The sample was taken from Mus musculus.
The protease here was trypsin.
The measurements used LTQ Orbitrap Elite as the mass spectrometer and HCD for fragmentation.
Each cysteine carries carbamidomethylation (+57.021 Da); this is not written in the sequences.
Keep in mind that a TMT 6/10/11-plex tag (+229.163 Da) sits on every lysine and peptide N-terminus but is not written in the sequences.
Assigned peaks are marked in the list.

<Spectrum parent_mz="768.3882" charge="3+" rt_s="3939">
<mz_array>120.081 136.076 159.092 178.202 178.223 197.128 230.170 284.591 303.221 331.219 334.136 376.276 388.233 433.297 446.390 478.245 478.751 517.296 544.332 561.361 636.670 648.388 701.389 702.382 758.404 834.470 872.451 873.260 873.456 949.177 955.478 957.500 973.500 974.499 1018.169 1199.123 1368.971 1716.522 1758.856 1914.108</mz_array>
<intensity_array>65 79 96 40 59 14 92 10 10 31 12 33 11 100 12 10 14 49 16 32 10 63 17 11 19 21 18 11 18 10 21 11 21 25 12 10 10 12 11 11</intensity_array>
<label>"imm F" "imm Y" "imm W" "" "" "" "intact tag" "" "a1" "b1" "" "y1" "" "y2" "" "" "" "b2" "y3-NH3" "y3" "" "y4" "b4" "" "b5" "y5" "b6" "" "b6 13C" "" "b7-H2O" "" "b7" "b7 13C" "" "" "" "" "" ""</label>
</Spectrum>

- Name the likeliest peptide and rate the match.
  1. TWPSGNTFEGYWSQGK (prob. 99%)